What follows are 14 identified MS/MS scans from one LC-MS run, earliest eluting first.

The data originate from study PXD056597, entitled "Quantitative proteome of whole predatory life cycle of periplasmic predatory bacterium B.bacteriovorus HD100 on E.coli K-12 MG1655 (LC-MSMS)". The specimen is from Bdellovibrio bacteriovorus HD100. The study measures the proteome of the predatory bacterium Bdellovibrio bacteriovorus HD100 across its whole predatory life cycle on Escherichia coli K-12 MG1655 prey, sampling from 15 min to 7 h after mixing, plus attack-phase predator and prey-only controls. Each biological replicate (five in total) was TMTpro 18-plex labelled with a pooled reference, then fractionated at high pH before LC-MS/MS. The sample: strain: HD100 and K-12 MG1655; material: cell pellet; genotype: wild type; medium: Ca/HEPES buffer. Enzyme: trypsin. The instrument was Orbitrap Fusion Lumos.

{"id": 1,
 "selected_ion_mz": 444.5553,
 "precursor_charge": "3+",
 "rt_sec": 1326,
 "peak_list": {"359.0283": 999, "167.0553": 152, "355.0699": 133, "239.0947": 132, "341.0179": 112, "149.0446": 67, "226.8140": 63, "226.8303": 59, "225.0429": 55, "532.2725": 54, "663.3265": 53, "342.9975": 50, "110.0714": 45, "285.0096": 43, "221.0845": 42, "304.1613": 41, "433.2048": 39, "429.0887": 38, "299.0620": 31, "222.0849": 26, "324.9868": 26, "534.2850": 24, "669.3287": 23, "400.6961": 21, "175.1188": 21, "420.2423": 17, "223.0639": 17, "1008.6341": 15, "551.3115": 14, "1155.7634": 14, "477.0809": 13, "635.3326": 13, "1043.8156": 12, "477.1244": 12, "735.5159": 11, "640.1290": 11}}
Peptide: [+304.2071]-DNEHVEER (fairly high, 90%)
Order not fixed by the main ion series: none
Assigned peaks: 532.2725 (y(4)), 663.3265 (b(3)), 110.0714 (imm H), 304.1613 (y(2)), 433.2048 (y(3)), 534.2850 (b(2)), 669.3287 (y(5)), 400.6961 (b(4) 2+), 175.1188 (y(1)), 420.2423 (b(1)), 635.3326 (a(3))

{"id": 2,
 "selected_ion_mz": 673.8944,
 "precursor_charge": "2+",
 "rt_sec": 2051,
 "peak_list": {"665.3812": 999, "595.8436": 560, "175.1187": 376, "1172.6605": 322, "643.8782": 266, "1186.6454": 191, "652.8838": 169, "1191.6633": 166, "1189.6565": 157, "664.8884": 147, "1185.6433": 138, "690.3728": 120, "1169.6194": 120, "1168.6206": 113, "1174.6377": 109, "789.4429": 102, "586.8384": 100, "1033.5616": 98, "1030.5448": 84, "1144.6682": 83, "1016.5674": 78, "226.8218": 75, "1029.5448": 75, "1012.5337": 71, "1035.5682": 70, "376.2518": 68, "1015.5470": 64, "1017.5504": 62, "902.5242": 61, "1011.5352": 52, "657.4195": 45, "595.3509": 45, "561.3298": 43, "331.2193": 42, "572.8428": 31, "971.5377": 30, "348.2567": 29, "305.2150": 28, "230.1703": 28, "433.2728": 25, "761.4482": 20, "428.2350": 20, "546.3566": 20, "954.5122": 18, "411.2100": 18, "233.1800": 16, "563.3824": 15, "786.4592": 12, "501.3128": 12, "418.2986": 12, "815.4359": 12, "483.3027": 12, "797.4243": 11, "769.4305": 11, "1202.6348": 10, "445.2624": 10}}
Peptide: [+304.2071]-AGQEVLNRR (high, 99%)
Order not fixed by the main ion series: none
Assigned peaks: 665.3812 (precursor-NH3 2+), 175.1187 (y(1)), 1172.6605 (b(8)), 664.8884 (precursor-H2O 2+), 690.3728 (b(4)), 789.4429 (b(5)), 586.8384 (b(8) 2+), 1144.6682 (a(8)), 1016.5674 (b(7)), 376.2518 (b(1)), 902.5242 (b(6)), 657.4195 (y(5)), 561.3298 (b(3)), 331.2193 (y(2)), 971.5377 (y(8)), 348.2567 (a(1)), 305.2150 (tag ion), 433.2728 (b(2)), 761.4482 (a(5)), 428.2350 (y(3)-NH3), 954.5122 (y(8)-NH3), 786.4592 (y(6)), 483.3027 (internal VLNR), 769.4305 (y(6)-NH3), 445.2624 (y(3))

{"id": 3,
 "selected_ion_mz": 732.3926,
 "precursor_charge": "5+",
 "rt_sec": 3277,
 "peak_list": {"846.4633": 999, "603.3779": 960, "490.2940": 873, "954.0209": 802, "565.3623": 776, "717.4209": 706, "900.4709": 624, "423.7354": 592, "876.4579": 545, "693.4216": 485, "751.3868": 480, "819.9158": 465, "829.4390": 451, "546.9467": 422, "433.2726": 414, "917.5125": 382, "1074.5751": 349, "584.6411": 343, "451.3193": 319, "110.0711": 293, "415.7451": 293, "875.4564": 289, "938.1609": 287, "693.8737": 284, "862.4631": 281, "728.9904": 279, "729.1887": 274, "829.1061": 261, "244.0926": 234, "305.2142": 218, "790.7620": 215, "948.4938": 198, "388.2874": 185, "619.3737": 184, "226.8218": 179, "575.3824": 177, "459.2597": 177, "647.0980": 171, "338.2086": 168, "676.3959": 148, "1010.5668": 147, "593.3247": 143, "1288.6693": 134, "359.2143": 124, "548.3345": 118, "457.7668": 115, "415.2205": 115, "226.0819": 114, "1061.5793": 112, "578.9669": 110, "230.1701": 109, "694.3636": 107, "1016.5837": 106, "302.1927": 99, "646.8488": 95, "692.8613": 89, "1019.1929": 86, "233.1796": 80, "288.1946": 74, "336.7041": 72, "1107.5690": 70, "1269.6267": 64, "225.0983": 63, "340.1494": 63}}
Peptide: [+304.2071]-QGLNEIDVDAK[+304.2071]DIHDNQQVSHQNK[+304.2071] (high, 99%)
Order not fixed by the main ion series: A10-D12, N16-Q18
Assigned peaks: 846.4633 (b(5)), 603.3779 (b(3)), 490.2940 (b(2)), 954.0209 (b(12) 2+), 565.3623 (y(2)), 717.4209 (b(4)), 900.4709 (y(18) 3+), 876.4579 (y(12) 2+), 693.4216 (y(3)), 751.3868 (y(10) 2+), 819.9158 (y(11) 2+), 829.4390 (b(5)-NH3), 546.9467 (y(11) 3+), 433.2726 (b(1)), 917.5125 (y(5)), 1074.5751 (b(7)), 584.6411 (y(12) 3+), 451.3193 (y(1)), 110.0711 (imm H), 415.7451 (y(4) 2+), 938.1609 (y(19) 3+), 693.8737 (y(9) 2+), 728.9904 (precursor-NH3 5+), 729.1887 (precursor-NH3 5+ isotope), 829.1061 (y(16) 3+), 244.0926 (internal NE), 305.2142 (tag ion), 790.7620 (y(15) 3+), 619.3737 (internal DAK[+304.2071]), 575.3824 (a(3)), 459.2597 (y(5) 2+), 676.3959 (y(3)-NH3), 1010.5668 (b(13) 2+), 1288.6693 (b(9)), 548.3345 (y(2)-NH3), 226.0819 (internal NE-H2O), 1016.5837 (y(6)), 1019.1929 (y(21) 3+), 225.0983 (internal SH)

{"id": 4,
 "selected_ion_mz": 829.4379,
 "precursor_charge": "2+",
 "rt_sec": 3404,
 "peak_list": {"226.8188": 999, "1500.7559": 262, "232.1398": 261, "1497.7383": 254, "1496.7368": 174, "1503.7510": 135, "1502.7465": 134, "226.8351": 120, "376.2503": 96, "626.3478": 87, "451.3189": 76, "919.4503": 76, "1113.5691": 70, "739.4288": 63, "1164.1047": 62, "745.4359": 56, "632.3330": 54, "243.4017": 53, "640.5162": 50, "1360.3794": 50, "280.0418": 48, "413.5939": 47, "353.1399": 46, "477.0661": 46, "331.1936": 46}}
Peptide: [+304.2071]-ASYLGTESVVDGR (high, 99%)
Order not fixed by the main ion series: S2-Y3, G5-E7, V9-D11, G12-R13
Assigned peaks: 232.1398 (y(2)), 376.2503 (b(1)), 626.3478 (b(3)), 919.4503 (y(9)), 1113.5691 (b(8)), 739.4288 (b(4)), 632.3330 (y(6))

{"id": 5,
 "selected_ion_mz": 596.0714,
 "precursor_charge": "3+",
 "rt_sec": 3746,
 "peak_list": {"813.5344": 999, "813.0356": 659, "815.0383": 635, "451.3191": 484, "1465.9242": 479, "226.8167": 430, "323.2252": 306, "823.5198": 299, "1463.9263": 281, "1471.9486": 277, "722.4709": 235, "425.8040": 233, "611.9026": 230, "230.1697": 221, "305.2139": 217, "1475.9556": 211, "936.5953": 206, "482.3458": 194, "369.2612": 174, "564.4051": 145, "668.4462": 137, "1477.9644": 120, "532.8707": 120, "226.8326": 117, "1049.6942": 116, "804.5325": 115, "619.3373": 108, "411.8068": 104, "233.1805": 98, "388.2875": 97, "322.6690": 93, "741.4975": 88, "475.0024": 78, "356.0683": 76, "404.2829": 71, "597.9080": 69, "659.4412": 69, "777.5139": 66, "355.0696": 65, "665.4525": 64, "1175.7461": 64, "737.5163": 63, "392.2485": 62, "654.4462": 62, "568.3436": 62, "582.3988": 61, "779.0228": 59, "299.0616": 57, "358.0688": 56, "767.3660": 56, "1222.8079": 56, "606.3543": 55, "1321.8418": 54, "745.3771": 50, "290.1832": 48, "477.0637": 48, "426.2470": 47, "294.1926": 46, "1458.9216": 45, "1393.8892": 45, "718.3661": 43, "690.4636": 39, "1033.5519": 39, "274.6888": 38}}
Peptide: [+304.2071]-K[+304.2071]ILTGTIK[+304.2071] (high, 99%)
Order not fixed by the main ion series: none
Assigned peaks: 451.3191 (y(1)), 823.5198 (y(5)), 722.4709 (y(4)), 425.8040 (b(2) 2+), 611.9026 (b(6) 2+), 305.2139 (tag ion), 936.5953 (y(6)), 482.3458 (b(3) 2+), 369.2612 (b(1) 2+), 564.4051 (y(2)), 668.4462 (b(7) 2+), 532.8707 (b(4) 2+), 1049.6942 (y(7)), 659.4412 (b(7)-H2O 2+), 665.4525 (y(3)), 737.5163 (b(1)), 1222.8079 (b(6))

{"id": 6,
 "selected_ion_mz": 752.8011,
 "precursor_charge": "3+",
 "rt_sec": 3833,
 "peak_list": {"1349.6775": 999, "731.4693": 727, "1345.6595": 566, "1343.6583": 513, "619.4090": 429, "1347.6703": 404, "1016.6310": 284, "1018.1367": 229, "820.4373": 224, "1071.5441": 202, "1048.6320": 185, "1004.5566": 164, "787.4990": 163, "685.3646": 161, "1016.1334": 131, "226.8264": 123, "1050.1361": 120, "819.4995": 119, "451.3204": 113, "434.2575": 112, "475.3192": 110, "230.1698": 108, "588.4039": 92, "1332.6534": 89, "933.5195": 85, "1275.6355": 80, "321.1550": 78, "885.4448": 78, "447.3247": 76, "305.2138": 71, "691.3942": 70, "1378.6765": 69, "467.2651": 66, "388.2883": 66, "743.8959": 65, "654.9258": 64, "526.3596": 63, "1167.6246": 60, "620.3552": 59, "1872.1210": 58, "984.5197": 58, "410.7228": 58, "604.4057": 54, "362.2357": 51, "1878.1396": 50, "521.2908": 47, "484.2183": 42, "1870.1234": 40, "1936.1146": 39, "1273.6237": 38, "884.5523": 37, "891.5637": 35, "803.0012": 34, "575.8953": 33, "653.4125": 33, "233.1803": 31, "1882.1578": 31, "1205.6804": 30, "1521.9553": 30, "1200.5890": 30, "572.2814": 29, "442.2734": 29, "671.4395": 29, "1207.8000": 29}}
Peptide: [+304.2071]-GILM[+15.9949]GGVTGVK[+304.2071]PAK[+304.2071] (high, 99%)
Order not fixed by the main ion series: G5-V7, P12-A13
Assigned peaks: 731.4693 (precursor-CH4SO 3+), 619.4090 (y(3)), 819.4995 (b(11) 2+), 451.3204 (y(1)), 475.3192 (b(2)), 588.4039 (b(3)), 447.3247 (a(2)), 305.2138 (tag ion), 654.9258 (y(7) 2+), 526.3596 (y(4) 2+), 604.4057 (y(6) 2+), 362.2357 (b(1)), 1878.1396 (y(13)-NH3), 884.5523 (b(7)-CH4SO), 575.8953 (y(5) 2+), 1205.6804 (b(10)), 1521.9553 (y(10)), 671.4395 (b(4)-CH4SO), 1207.8000 (y(6))
Probably co-isolated: [+304.2071]-ESVAELAYYR (2+, m/z 752.90): 521.2908 (b(2)), 572.2814 (y(4)), 620.3552 (b(3)), 685.3646 (y(5)), 691.3942 (b(4)), 820.4373 (b(5)), 885.4448 (y(7)), 933.5195 (b(6)), 984.5197 (y(8)), 1004.5566 (b(7)), 1071.5441 (y(9)), 1167.6246 (b(8))

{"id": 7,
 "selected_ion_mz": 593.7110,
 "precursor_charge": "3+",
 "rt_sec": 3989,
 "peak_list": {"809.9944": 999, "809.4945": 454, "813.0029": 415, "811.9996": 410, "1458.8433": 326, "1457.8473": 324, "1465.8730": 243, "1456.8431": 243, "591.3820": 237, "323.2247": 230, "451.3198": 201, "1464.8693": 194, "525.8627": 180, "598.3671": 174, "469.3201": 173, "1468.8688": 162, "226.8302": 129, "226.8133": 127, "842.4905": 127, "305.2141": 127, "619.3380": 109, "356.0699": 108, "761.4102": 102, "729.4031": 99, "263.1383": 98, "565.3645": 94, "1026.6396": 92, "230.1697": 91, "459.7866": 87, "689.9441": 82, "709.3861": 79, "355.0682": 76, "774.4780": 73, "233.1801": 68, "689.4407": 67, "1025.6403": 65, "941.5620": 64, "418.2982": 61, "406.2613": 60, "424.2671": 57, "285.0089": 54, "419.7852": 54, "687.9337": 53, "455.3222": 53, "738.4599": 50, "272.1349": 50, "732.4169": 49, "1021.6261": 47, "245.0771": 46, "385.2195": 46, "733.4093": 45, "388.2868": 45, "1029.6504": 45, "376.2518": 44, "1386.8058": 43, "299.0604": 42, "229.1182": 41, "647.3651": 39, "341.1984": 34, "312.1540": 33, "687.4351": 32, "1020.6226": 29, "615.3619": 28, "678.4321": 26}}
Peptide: [+304.2071]-TK[+304.2071]VIMPVLNR (high, 99%)
Order not fixed by the main ion series: P6-V7, L8-R10
Assigned peaks: 591.3820 (b(5) 2+), 525.8627 (b(4) 2+), 598.3671 (y(5)), 469.3201 (b(3) 2+), 842.4905 (y(7)), 305.2141 (tag ion), 729.4031 (y(6)), 689.9441 (b(7) 2+ isotope), 689.4407 (b(7) 2+), 941.5620 (y(8)), 406.2613 (b(1)), 419.7852 (b(2) 2+), 687.9337 (y(9) 2+ isotope), 272.1349 (y(2)-NH3), 385.2195 (y(3)-NH3), 687.4351 (y(9) 2+)

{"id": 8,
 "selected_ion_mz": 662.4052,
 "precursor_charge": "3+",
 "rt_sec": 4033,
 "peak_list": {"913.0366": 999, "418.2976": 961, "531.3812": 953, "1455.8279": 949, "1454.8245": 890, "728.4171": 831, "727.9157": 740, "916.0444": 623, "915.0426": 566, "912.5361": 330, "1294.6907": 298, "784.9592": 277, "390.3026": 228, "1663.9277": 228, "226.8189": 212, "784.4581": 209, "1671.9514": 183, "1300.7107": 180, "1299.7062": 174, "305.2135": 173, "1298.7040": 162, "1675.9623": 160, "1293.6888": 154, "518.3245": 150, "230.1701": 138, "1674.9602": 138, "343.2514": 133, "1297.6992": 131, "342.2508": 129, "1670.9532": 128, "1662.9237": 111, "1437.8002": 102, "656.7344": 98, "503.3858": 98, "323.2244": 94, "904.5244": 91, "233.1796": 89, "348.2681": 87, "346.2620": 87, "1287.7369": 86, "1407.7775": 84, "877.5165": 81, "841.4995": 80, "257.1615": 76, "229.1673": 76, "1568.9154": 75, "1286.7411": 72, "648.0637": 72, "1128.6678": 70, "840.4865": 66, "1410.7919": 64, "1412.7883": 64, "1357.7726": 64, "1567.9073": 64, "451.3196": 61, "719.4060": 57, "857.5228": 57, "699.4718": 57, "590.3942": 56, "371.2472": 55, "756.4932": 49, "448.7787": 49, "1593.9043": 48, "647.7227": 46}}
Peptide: [+304.2071]-LIPAGTGLTSYK[+304.2071]R (high, 99%)
Order not fixed by the main ion series: G7-T9, S10-R13
Assigned peaks: 418.2976 (b(1)), 531.3812 (b(2)), 1455.8279 (y(11) isotope), 1454.8245 (y(11)), 728.4171 (y(11) 2+ isotope), 727.9157 (y(11) 2+), 784.9592 (y(12) 2+ isotope), 390.3026 (a(1)), 784.4581 (y(12) 2+), 305.2135 (tag ion), 1437.8002 (y(11)-NH3), 656.7344 (precursor-NH3 3+), 503.3858 (a(2)), 1287.7369 (y(9) isotope), 1568.9154 (y(12) isotope), 1286.7411 (y(9)), 1128.6678 (y(7)), 840.4865 (y(4)-NH3), 1357.7726 (y(10)), 1567.9073 (y(12)), 719.4060 (y(11)-NH3 2+), 857.5228 (y(4)), 699.4718 (b(4)), 590.3942 (y(2)-NH3), 756.4932 (b(5))

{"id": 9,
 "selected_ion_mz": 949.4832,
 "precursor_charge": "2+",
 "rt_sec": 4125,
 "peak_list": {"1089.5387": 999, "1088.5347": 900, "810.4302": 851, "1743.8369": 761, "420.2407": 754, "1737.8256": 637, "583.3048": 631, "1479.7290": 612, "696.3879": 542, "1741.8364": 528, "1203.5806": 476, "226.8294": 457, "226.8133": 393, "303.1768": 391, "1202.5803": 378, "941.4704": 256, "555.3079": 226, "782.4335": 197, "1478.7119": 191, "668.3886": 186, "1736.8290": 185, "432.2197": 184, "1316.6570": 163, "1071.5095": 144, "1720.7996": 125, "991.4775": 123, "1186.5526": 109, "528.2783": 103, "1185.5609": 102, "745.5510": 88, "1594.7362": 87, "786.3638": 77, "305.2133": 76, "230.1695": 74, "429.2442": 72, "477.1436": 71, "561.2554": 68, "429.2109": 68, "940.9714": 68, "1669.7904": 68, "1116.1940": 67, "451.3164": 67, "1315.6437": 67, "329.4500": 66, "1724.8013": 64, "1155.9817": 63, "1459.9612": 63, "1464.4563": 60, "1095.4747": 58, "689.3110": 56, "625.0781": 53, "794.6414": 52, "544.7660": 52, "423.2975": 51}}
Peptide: [+304.2071]-DYINPPSFVEEQR (high, 99%)
Order not fixed by the main ion series: P6-V9, Q12-R13
Assigned peaks: 1089.5387 (y(9) isotope), 1088.5347 (y(9)), 810.4302 (b(4)), 420.2407 (b(1)), 583.3048 (b(2)), 696.3879 (b(3)), 1203.5806 (y(10) isotope), 303.1768 (y(2)), 1202.5803 (y(10)), 555.3079 (a(2)), 782.4335 (a(4)), 1478.7119 (y(12)), 668.3886 (a(3)), 432.2197 (y(3)), 1071.5095 (y(9)-NH3), 991.4775 (y(8)), 528.2783 (internal PPSFV), 1185.5609 (y(10)-NH3), 305.2133 (tag ion), 561.2554 (y(4)), 429.2109 (internal PPSF), 940.9714 (precursor-NH3 2+), 1315.6437 (y(11)), 689.3110 (internal PSFVEE), 544.7660 (y(9) 2+)

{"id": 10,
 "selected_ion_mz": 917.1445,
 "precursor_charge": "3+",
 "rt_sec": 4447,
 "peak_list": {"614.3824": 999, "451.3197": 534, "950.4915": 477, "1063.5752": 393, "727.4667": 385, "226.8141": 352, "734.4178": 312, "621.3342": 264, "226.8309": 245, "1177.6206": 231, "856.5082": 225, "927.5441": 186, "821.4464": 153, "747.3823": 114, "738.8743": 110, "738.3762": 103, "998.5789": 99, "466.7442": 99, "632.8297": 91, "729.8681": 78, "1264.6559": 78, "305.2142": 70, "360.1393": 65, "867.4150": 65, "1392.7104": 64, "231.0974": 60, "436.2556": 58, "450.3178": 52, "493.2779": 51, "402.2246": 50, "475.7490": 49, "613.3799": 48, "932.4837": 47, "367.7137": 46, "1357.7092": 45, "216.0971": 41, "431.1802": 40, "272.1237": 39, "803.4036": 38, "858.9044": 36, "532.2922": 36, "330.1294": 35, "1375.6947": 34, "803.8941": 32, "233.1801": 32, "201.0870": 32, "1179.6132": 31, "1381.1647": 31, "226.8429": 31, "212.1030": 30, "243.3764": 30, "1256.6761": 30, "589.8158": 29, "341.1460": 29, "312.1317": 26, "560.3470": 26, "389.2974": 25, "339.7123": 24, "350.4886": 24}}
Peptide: [+304.2071]-MGQISEINSQTEEAAEIYK[+304.2071] (high, 99%)
Order not fixed by the main ion series: none
Assigned peaks: 614.3824 (y(2)), 451.3197 (y(1)), 950.4915 (b(6)), 1063.5752 (b(7)), 727.4667 (y(3)), 734.4178 (b(4)), 621.3342 (b(3)), 1177.6206 (b(8)), 856.5082 (y(4)), 927.5441 (y(5)), 821.4464 (b(5)), 998.5789 (y(6)), 1264.6559 (b(9)), 305.2142 (tag ion), 360.1393 (internal TEE), 1392.7104 (b(10)), 231.0974 (internal TE), 436.2556 (b(1)), 493.2779 (b(2)), 932.4837 (b(6)-H2O), 1357.7092 (y(9)), 216.0971 (internal SQ), 431.1802 (internal TEEA), 272.1237 (internal EAA), 330.1294 (internal EEA), 1375.6947 (b(10)-NH3), 201.0870 (internal EA), 1256.6761 (y(8))

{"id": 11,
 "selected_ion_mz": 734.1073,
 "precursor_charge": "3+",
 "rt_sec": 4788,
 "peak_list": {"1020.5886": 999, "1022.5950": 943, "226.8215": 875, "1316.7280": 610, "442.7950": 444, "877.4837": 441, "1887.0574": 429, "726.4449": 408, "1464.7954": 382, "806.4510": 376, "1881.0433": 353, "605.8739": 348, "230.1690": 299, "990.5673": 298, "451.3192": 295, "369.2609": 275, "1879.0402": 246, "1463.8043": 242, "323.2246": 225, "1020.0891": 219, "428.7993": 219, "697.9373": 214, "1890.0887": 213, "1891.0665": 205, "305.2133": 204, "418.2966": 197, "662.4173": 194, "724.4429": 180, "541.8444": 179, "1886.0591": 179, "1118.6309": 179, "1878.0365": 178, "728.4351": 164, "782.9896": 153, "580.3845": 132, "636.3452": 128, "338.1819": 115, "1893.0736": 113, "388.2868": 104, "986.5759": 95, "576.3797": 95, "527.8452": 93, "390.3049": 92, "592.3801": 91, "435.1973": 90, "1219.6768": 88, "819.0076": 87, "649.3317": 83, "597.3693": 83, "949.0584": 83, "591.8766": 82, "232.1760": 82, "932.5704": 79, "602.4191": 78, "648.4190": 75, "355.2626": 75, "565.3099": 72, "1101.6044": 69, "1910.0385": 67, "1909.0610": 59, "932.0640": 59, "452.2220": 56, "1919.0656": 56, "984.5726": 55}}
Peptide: [+304.2071]-K[+304.2071]FPTQLAGLAINYR (high, 99%)
Order not fixed by the main ion series: Y13-R14
Assigned peaks: 1316.7280 (y(12)), 442.7950 (b(2) 2+), 877.4837 (y(8)), 726.4449 (b(8) 2+), 1464.7954 (y(13) isotope), 806.4510 (y(7)), 605.8739 (b(5) 2+), 990.5673 (y(9)), 369.2609 (b(1) 2+), 1463.8043 (y(13)), 697.9373 (b(7) 2+), 305.2133 (tag ion), 662.4173 (b(6) 2+), 541.8444 (b(4) 2+), 1118.6309 (y(10)), 728.4351 (precursor-NH3 3+), 782.9896 (b(9) 2+), 636.3452 (y(5)), 338.1819 (y(2)), 435.1973 (y(3)-NH3), 1219.6768 (y(11)), 932.5704 (b(12) 2+ isotope), 565.3099 (y(4)), 1101.6044 (y(10)-NH3), 932.0640 (b(12) 2+), 452.2220 (y(3))

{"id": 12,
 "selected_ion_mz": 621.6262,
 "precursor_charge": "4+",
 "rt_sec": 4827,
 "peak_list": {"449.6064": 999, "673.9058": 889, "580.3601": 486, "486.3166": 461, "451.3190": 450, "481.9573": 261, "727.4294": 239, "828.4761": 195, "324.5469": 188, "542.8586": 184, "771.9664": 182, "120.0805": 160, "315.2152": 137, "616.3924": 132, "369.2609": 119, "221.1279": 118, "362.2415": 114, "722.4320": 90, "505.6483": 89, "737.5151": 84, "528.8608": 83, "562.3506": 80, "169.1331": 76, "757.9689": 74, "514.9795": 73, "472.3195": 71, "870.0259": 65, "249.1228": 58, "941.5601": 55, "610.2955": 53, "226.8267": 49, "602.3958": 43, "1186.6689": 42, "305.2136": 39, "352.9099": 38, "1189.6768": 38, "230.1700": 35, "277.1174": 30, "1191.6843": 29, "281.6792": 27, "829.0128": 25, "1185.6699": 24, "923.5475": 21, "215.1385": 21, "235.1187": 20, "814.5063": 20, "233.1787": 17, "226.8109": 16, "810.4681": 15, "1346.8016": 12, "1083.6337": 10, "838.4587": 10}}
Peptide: [+304.2071]-K[+304.2071]PHLFDPVLTFEK[+304.2071] (high, 99%)
Order not fixed by the main ion series: P2-H3
Assigned peaks: 449.6064 (b(6) 3+), 673.9058 (b(6) 2+), 580.3601 (y(2)), 486.3166 (b(3) 2+), 451.3190 (y(1)), 481.9573 (b(7) 3+), 727.4294 (y(3)), 828.4761 (y(4)), 324.5469 (b(3) 3+), 542.8586 (b(4) 2+), 771.9664 (b(8) 2+), 120.0805 (imm F), 616.3924 (b(5) 2+), 369.2609 (b(1) 2+), 221.1279 (internal TF-CO), 362.2415 (b(4) 3+), 722.4320 (b(7) 2+), 737.5151 (b(1)), 562.3506 (y(2)-H2O), 514.9795 (b(8) 3+), 870.0259 (b(10)-H2O 2+), 249.1228 (internal TF), 941.5601 (y(5)), 610.2955 (internal PHLFD), 305.2136 (tag ion), 277.1174 (internal FE), 281.6792 (y(2)-H2O 2+), 923.5475 (y(5)-H2O), 215.1385 (internal LT), 235.1187 (internal PH), 810.4681 (y(4)-H2O), 1346.8016 (b(6))

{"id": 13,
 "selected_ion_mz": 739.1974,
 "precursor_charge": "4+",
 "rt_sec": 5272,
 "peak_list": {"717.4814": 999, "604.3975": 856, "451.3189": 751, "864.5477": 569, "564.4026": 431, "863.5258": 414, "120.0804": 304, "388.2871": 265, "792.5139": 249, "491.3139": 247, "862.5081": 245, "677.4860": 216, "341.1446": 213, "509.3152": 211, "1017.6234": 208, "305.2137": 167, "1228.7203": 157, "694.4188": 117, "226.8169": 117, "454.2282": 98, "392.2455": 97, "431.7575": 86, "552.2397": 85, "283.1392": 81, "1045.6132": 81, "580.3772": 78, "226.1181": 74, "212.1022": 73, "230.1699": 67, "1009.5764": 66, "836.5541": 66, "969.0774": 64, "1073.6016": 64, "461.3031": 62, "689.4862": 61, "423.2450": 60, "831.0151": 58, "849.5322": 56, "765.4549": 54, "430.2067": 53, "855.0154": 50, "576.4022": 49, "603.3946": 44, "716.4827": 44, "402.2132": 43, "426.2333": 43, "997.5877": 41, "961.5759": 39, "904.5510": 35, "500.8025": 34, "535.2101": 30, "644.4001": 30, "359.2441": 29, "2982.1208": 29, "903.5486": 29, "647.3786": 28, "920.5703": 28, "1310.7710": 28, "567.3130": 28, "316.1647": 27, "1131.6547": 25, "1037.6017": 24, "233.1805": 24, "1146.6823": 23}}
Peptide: [+304.2071]-SVLIFPANFK[+304.2071]PNPQDLIK[+304.2071] (high, 99%)
Order not fixed by the main ion series: P6-A7, P11-N12
Assigned peaks: 717.4814 (b(4)), 604.3975 (b(3)), 451.3189 (y(1)), 864.5477 (b(5)), 564.4026 (y(2)), 863.5258 (b(10) 2+), 120.0804 (imm F), 792.5139 (y(4)), 491.3139 (b(2)), 862.5081 (internal PANFK[+304.2071]), 677.4860 (y(3)), 341.1446 (internal PQD), 509.3152 (y(6) 2+), 1017.6234 (y(6)), 305.2137 (tag ion), 1228.7203 (y(8)), 694.4188 (internal NFK[+304.2071]), 454.2282 (internal PQDL), 392.2455 (b(1)), 552.2397 (internal PNPQD), 283.1392 (internal PAN), 1045.6132 (y(13) 2+), 580.3772 (internal FK[+304.2071]), 226.1181 (internal PQ), 212.1022 (internal PN), 836.5541 (a(5)), 969.0774 (b(12) 2+), 689.4862 (a(4)), 831.0151 (y(9) 2+), 765.4549 (internal ANFK[+304.2071]), 430.2067 (internal FPAN), 855.0154 (b(10)-NH3 2+), 576.4022 (a(3)), 961.5759 (y(11) 2+), 904.5510 (y(10) 2+), 500.8025 (y(6)-NH3 2+), 644.4001 (internal K[+304.2071]PN), 903.5486 (y(5)-NH3), 920.5703 (y(5)), 567.3130 (internal PQDLI), 316.1647 (internal FPA), 1146.6823 (b(8))

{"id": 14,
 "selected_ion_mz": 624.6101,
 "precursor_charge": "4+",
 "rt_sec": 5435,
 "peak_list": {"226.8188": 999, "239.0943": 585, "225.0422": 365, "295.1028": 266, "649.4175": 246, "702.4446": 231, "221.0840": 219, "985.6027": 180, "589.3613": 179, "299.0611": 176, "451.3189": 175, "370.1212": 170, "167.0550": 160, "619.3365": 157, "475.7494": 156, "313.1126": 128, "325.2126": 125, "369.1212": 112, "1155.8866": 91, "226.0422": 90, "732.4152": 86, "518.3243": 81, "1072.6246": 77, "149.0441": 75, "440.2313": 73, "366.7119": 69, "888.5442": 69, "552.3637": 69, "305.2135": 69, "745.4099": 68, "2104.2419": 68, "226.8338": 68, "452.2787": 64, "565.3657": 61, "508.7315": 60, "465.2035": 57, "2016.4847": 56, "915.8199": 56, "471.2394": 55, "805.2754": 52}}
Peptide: [+304.2071]-QDALM[+15.9949]ALTGNVWLIPTK[+304.2071] (fairly high, 90%)
Order not fixed by the main ion series: Q1-A3, M5-I14
Assigned peaks: 649.4175 (y(3)), 451.3189 (y(1)), 619.3365 (b(3)), 325.2126 (y(3) 2+), 732.4152 (b(4)), 552.3637 (y(2)), 305.2135 (tag ion)
Probably co-isolated: [+304.2071]-NVAIVSPTTLLATLR (3+, m/z 625.05): 518.3243 (b(2)), 589.3613 (b(3)), 702.4446 (b(4)), 888.5442 (b(6)), 985.6027 (b(7)), 1072.6246 (y(10))